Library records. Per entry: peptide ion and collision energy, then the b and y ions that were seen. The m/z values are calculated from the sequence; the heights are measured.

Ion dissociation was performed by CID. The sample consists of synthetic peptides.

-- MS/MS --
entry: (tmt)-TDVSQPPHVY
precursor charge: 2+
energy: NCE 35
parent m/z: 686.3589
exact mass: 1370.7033
[418.21]=6 (y3); [515.26]=4 (y4)
[545.31]=2 (b3); [546.29]=100 (b8++)
[595.82]=77 (b9++); [612.31]=55 (y5)
[632.35]=10 (b4); [760.40]=97 (b5)
[857.46]=5 (b6); [954.51]=1 (b7)
[1091.57]=2 (b8)

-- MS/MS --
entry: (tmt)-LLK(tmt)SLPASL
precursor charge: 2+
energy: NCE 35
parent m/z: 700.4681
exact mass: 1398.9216
[219.13]=1 (y2); [343.25]=7 (b1)
[387.22]=13 (y4); [450.82]=28 (b4++)
[456.34]=5 (b2); [500.31]=2 (y5)
[507.36]=100 (b5++); [555.89]=8 (b6++)
[591.40]=42 (b7++); [634.92]=48 (b8++)
[813.60]=6 (b3); [900.63]=7 (b4)
[944.60]=8 (y7); [1013.71]=37 (b5)
[1057.68]=11 (y8)

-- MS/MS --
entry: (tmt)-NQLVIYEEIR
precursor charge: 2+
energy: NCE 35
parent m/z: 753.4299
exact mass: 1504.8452
[288.20]=76 (y2); [344.21]=22 (b1)
[411.72]=1 (y6++); [417.25]=23 (y3)
[472.27]=43 (b2); [517.80]=2 (y8++)
[546.29]=9 (y4); [585.36]=55 (b3)
[684.42]=100 (b4); [709.35]=32 (y5)
[797.51]=89 (b5); [822.44]=37 (y6)
[921.50]=39 (y7); [960.57]=31 (b6)
[1034.59]=32 (y8); [1089.61]=39 (b7)
[1162.65]=22 (y9); [1218.66]=86 (b8)
[1331.74]=17 (b9)

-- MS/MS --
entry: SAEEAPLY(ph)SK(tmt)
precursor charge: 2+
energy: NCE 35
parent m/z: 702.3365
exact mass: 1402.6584
[288.12]=7 (b3); [376.28]=7 (y1)
[417.16]=5 (b4); [458.74]=37 (y5++)
[463.31]=15 (y2); [488.20]=29 (b5)
[494.26]=20 (y6++); [558.78]=3 (y7++)
[585.25]=2 (b6); [623.30]=8 (y8++)
[658.82]=2 (y9++); [819.42]=3 (y4)
[916.47]=100 (y5); [941.37]=8 (b8)
[987.51]=9 (y6); [1028.40]=3 (b9)
[1116.55]=1 (y7)

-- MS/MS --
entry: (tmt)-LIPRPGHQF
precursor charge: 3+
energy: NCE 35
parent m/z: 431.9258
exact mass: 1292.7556
[166.09]=3 (y1); [294.14]=3 (y2)
[343.25]=2 (b1); [355.25]=8 (b4++)
[371.19]=1 (y6++); [403.78]=2 (b5++)
[456.34]=2 (b2); [500.82]=100 (b7++)
[564.85]=12 (b8++); [585.28]=2 (y5)

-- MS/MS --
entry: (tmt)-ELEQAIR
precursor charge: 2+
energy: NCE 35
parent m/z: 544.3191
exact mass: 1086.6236
[175.12]=26 (y1); [288.20]=10 (y2)
[359.24]=28 (y3); [365.22]=8 (y6++)
[472.30]=20 (b2); [487.30]=66 (y4)
[601.34]=76 (b3); [616.34]=11 (y5)
[729.43]=73 (y6); [800.44]=100 (b5)
[913.52]=60 (b6)

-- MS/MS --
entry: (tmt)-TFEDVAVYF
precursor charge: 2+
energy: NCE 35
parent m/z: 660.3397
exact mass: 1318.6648
[329.15]=50 (y2); [428.22]=3 (y3)
[499.26]=3 (y4); [598.32]=2 (y5)
[607.33]=1 (b3); [821.42]=5 (b5)
[892.46]=12 (b6); [991.53]=100 (b7)
[1154.59]=2 (b8)

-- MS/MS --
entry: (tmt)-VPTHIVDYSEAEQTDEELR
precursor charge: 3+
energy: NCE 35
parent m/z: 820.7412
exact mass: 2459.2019
[288.20]=9 (y2); [329.24]=10 (b1)
[331.16]=2 (y5++); [332.70]=35 (b4++)
[381.69]=3 (y6++); [389.24]=39 (b5++)
[417.25]=8 (y3); [438.78]=22 (b6++)
[445.71]=2 (y7++); [496.29]=62 (b7++)
[510.24]=1 (y8++); [527.34]=14 (b3)
[546.29]=15 (y4); [577.82]=46 (b8++)
[621.34]=25 (b9++); [653.79]=3 (y11++)
[661.32]=25 (y5); [664.40]=23 (b4)
[685.86]=55 (b10++); [721.38]=100 (b11++)
[735.32]=7 (y12++); [762.36]=46 (y6)
[777.48]=23 (b5); [785.90]=94 (b12++)
[792.84]=7 (y13++); [842.37]=1 (y14++)
[849.93]=46 (b13++); [876.55]=12 (b6)
[890.42]=42 (y7); [898.91]=2 (y15++)
[900.45]=22 (b14++); [957.97]=24 (b15++)
[967.44]=4 (y16++); [991.58]=8 (b7)
[1019.46]=42 (y8); [1022.49]=38 (b16++)
[1066.49]=5 (y18++); [1087.01]=40 (b17++)
[1090.50]=51 (y9); [1143.55]=33 (b18++)
[1154.64]=4 (b8); [1219.54]=19 (y10)
[1241.67]=2 (b9); [1306.58]=21 (y11)
[1370.72]=3 (b10); [1441.75]=1 (b11)
[1469.64]=8 (y12); [1570.80]=3 (b12)
[1584.67]=8 (y13); [1683.73]=5 (y14)

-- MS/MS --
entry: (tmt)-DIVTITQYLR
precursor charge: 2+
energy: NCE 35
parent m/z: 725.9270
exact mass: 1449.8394
[345.20]=100 (b1); [458.28]=75 (b2)
[557.35]=75 (b3); [579.32]=25 (y4)
[658.40]=75 (b4); [680.37]=50 (y5)
[771.48]=38 (b5); [793.46]=25 (y6)
[872.53]=25 (b6); [894.50]=88 (y7)
[993.57]=100 (y8); [1000.59]=50 (b7)
[1106.66]=75 (y9); [1163.65]=25 (b8)
[1276.73]=25 (b9)

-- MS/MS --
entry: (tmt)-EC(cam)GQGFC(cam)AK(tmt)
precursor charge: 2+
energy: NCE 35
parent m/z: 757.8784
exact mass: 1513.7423
[359.21]=34 (b1); [376.28]=54 (y1)
[377.71]=13 (y4++); [406.22]=2 (y5++)
[447.31]=31 (y2); [470.25]=13 (y6++)
[498.76]=8 (y7++); [519.24]=30 (b2)
[576.26]=26 (b3); [607.34]=49 (y3)
[704.32]=100 (b4); [761.34]=10 (b5)
[811.43]=67 (y5); [908.41]=31 (b6)
[939.49]=15 (y6); [996.51]=47 (y7)
[1068.44]=25 (b7); [1139.48]=35 (b8)
[1156.54]=66 (y8)